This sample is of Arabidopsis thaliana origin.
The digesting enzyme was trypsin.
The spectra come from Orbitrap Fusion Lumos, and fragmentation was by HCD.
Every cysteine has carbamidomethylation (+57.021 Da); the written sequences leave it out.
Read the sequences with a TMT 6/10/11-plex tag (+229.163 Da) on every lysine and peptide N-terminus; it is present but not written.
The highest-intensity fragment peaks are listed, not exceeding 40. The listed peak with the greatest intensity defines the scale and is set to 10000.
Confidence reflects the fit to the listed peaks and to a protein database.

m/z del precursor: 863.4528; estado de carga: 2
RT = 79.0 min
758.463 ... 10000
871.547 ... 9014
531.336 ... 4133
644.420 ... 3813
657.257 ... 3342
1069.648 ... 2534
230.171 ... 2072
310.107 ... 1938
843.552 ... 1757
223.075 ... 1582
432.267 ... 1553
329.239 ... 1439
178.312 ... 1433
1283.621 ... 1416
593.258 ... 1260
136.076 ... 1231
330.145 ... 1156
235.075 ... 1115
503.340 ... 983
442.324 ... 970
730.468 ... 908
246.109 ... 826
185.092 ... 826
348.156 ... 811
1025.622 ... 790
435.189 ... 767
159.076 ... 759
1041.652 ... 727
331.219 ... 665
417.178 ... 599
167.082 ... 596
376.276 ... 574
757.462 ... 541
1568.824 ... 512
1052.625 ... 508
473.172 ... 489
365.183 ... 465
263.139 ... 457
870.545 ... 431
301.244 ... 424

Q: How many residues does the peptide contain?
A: 14 residues long.

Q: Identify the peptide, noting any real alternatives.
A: TTVINLPTPSYSM[Oxidation]G 0.99

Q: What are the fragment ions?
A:
223.08: y2
310.11: y3
473.17: y4
657.26: y6
331.22: b1
432.27: b2
531.34: b3
644.42: b4
758.46: b5
871.55: b6
1069.65: b8
159.08: y2-CH4SO
246.11: y3-CH4SO
593.26: y6-CH4SO
1052.63: b8-NH3
503.34: a3
730.47: a5
843.55: a6
1041.65: a8
167.08: internal PS-H2O
185.09: internal PS
235.08: internal SM[Oxidation]
330.15: internal PSY-H2O
348.16: internal PSY
435.19: internal PSYS
136.08: immonium Y
230.17: tag ion

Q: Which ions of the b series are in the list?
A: b1, b2, b3, b4, b5, b6 and b8.

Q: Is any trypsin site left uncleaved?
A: There are none.